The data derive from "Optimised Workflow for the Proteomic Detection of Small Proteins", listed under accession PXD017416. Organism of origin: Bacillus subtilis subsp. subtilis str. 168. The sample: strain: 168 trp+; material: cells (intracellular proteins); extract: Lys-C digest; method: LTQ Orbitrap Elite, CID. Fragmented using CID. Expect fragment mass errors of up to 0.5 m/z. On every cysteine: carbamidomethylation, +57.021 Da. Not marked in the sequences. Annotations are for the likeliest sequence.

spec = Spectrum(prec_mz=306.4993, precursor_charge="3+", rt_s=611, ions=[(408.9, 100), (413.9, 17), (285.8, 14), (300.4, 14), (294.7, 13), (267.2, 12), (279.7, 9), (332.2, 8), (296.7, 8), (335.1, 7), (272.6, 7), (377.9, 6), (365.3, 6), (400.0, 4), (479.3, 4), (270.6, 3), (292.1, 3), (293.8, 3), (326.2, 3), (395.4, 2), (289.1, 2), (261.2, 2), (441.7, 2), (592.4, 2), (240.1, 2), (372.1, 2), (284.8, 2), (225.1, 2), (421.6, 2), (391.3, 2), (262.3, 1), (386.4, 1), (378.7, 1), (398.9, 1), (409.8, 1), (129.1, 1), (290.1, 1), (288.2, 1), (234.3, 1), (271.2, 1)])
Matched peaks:
y2 +NK 261.2
y3 +A 332.2
y4 +F 479.3
y4++ 240.1
y5 +L 592.4
y5++ 296.7
y6++ +H 365.3
y7++ +S 408.9
b3 +TSH 326.2
b5++ +LF 293.8
y7-H2O+++ or y7-NH3+++ 267.2
precursor-H2O+++ 300.4
Best hit: TSHLFANK - very strong, 99%
Chemical formula: C41H64N12O12
Calculated monoisotopic mass: 916.4767 Da
Intensity explained: 60%
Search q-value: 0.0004
Precursor neutral mass: 916.476 Da
Specificity: one end was not made by the enzyme